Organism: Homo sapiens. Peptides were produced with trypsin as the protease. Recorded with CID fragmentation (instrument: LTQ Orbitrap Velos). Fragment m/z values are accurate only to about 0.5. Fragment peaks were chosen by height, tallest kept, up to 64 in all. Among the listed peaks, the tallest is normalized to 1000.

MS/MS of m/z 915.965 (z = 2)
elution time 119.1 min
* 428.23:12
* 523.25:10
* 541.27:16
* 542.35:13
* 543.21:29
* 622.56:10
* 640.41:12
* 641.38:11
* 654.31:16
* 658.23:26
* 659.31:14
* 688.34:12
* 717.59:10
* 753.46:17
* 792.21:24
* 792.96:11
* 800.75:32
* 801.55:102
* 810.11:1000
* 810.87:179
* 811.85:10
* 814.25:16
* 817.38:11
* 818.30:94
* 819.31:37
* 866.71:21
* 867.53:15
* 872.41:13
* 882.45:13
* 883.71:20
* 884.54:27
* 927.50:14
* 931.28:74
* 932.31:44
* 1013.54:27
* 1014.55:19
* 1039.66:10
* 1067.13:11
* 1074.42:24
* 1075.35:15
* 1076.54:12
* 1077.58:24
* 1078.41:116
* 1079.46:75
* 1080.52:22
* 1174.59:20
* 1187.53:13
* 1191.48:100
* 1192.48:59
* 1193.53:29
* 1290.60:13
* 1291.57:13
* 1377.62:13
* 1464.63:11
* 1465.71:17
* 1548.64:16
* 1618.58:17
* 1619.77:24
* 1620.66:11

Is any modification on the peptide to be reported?
Yes, specifically carbamidomethylation on C11 and a heavy SILAC label on K16.

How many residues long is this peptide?
It has 16 residues.

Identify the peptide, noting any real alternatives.
VLPGSSVLFLC(+57.02)DMQEK(+8.01) (confidence 99%)

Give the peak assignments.
543.21 → y4+
658.23 → y5+
659.31 → y5+ isotope
800.75 → y14-H2O++
810.11 → y14++
818.30 → y6+
819.31 → y6+ isotope
931.28 → y7+
932.31 → y7+ isotope
1013.54 → b10+
1014.55 → b10+ isotope
1078.41 → y8+
1079.46 → y8+ isotope
1174.59 → y9-NH3+
1191.48 → y9+
1192.48 → y9+ isotope

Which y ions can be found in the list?
y4, y5, y6, y7, y8, y9 and y14.

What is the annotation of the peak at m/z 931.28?
At m/z 931.28: y7+, corresponding to the last 7 residues (LCDMQEK), charge 1+.